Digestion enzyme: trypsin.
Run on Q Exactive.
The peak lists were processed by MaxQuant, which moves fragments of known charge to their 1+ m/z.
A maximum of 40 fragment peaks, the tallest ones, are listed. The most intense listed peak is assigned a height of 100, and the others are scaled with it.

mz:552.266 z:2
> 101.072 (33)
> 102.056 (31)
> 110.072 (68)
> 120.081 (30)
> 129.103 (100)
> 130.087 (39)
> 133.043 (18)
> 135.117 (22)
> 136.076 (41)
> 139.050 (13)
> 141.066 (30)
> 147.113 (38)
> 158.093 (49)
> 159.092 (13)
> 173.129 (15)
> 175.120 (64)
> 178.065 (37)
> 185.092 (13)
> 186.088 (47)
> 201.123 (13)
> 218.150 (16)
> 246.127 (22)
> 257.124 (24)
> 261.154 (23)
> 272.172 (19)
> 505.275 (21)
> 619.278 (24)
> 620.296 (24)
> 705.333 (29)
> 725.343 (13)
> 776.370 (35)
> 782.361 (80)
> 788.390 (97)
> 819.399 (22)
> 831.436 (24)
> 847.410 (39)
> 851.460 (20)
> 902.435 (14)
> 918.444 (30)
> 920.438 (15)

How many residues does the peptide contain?
It contains 11 residues.

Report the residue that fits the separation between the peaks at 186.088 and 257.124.
Taking the difference yields 71.036, in agreement with alanine (A), residue mass 71.037.

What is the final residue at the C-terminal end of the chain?
Arginine [R].

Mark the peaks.
102.056	immonium E
133.043	immonium C(cam)
158.093	a2
175.120	y1
186.088	b2
257.124	b3
705.333	y6
776.370	y7
782.361	b9-H2O
847.410	y8
918.444	y9

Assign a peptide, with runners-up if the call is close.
{"NAAAAAVC[+57.0215]AER": "very high"}